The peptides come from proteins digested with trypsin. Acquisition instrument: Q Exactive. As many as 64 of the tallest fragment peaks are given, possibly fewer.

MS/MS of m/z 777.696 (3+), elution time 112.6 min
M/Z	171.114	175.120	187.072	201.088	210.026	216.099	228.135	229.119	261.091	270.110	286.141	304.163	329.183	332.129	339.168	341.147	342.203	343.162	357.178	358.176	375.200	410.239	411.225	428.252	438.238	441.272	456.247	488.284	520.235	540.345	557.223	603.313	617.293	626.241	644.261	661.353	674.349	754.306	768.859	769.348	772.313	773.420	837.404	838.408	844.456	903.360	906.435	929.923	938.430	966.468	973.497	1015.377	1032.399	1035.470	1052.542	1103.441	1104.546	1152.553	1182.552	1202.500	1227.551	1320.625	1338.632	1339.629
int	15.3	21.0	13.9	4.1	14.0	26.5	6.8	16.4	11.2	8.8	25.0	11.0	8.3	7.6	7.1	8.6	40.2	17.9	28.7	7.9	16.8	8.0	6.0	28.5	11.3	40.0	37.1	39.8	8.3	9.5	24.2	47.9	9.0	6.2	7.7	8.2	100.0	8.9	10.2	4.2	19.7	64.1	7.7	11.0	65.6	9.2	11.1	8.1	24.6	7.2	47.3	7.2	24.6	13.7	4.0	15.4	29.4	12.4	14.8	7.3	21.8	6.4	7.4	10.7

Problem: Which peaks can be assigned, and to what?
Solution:
  175.120 y1 +R
  304.163 y2 +E
  375.200 y3 +A
  488.284 y4 +I
  603.313 y5 +D
  674.349 y6 +A
  773.420 y7 +V
  844.456 y8 +A
  973.497 y9 +E
  1104.546 y10 +M
  938.430 y18^2
  171.114 b2 +GI
  228.135 b3 +G
  357.178 b4 +E
  456.247 b5 +V
  1227.551 b13
  358.176 y3-NH3
  339.168 b4-H2O
  438.238 b5-H2O
  329.183 a4
  428.252 a5
  187.072 int GE
  201.088 int EA
  216.099 int SQ
  229.119 int EV
  261.091 int ME
  270.110 int PGD
  286.141 int GEV
  332.129 int MEA
  341.147 int PGDA
  557.223 int PGDATD

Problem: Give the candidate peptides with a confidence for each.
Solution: GIGEVPGDATDSQMEAVADIAER 0.99